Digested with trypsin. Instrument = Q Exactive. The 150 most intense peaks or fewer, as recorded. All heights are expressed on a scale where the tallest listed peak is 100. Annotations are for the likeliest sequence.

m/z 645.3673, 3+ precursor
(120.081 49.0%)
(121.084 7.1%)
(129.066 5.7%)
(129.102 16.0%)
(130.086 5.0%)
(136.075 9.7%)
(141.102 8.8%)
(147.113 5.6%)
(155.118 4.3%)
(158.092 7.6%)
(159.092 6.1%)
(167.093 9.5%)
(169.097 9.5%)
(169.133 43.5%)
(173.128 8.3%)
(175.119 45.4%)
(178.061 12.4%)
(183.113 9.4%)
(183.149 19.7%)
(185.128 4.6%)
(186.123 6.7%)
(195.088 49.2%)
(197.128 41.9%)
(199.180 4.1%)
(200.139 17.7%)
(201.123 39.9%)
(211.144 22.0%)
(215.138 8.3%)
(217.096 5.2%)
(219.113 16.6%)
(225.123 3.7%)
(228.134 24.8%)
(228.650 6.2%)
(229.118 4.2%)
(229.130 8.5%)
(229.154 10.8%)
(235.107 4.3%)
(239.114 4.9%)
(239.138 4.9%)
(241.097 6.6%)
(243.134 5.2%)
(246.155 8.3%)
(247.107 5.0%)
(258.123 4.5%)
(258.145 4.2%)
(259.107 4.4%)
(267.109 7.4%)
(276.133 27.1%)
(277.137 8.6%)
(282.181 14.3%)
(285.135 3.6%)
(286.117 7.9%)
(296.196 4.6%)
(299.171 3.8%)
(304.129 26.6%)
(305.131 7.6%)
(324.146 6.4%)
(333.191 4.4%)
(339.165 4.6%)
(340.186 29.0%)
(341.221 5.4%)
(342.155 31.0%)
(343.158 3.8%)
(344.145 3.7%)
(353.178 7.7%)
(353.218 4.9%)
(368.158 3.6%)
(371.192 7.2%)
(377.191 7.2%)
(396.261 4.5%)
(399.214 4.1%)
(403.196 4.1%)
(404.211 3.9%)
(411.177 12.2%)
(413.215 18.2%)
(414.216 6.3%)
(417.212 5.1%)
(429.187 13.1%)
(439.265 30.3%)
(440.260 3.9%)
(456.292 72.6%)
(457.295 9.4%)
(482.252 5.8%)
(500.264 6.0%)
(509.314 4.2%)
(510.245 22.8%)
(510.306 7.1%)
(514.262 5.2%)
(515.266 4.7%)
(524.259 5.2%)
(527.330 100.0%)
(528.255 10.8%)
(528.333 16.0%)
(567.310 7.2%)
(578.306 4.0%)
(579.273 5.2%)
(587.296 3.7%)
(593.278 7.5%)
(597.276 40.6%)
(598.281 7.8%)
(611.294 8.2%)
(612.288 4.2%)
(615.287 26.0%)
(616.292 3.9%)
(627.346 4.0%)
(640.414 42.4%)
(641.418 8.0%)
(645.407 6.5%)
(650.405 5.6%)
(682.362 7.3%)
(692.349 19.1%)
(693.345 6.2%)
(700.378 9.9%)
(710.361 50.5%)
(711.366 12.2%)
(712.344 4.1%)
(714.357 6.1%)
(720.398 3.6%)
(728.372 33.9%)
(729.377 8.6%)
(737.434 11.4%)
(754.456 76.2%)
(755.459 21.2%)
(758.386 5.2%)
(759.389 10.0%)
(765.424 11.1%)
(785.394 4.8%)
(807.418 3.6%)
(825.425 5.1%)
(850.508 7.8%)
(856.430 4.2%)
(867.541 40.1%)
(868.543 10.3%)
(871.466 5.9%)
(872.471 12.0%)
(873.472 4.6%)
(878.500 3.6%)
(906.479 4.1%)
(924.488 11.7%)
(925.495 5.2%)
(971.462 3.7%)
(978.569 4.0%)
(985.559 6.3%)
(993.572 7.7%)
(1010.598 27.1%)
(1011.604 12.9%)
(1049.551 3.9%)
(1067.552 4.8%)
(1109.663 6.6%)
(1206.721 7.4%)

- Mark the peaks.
  y1 175.119; y2 246.155; y4 456.292; y4 2+ 228.650; y5 527.330; y6 640.414; y7 754.456; y8 867.541; y9 1010.598; y10 1109.663; y11 1206.721; b2 195.088; b3 342.155; b4 429.187; b5 528.255; b6 615.287; b7 728.372; b8 825.425; b8 2+ 413.215; b9 924.488; b10 1067.552; y1-NH3 158.092; y2-NH3 229.130; y4-NH3 439.265; y5-NH3 510.306; y7-NH3 737.434; y8-NH3 850.508; y9-NH3 993.572; b3-H2O 324.146; b4-H2O 411.177; b5-H2O 510.245; b6-H2O 597.276; b7-H2O 710.361; b8-H2O 807.418; b8-H2O 2+ 404.211; b9-H2O 906.479; a2 167.093; a5 500.264; a6 587.296; a7 700.378; int. AP-CO 141.102; int. AP 169.097; int. PV-CO 169.133; int. SI-CO 173.128; int. SI-H2O 183.113; int. IP-CO 183.149; int. IA 185.128; int. PV 197.128; int. LN-CO 200.139; int. SI 201.123; int. IP 211.144; int. VE[+14.0157]-CO 215.138; int. FS-H2O 217.096; int. VE[+14.0157]-H2O 225.123; int. LN 228.134; int. FS 235.107; int. VE[+14.0157] 243.134; int. IAP 282.181; int. HF 285.135; int. NIA 299.171; int. PVE[+14.0157] 340.186; int. APIA 353.218; int. E[+14.0157]LN 371.192; int. PVE[+14.0157]LN 567.310; immonium F 120.081; immonium F iso1 121.084; b3 iso1 343.158; y4 iso1 457.295; y5 iso1 528.333; b6-H2O iso1 598.281; b6 iso1 616.292; y6 iso1 641.418; b7-H2O iso1 711.366; b7 iso1 729.377; y7 iso1 755.459; y8 iso1 868.543; b9 iso1 925.495; y9 iso1 1011.604

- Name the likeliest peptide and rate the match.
  * GHFSVSIPVE[+14.0157]LNIAPIAR	probable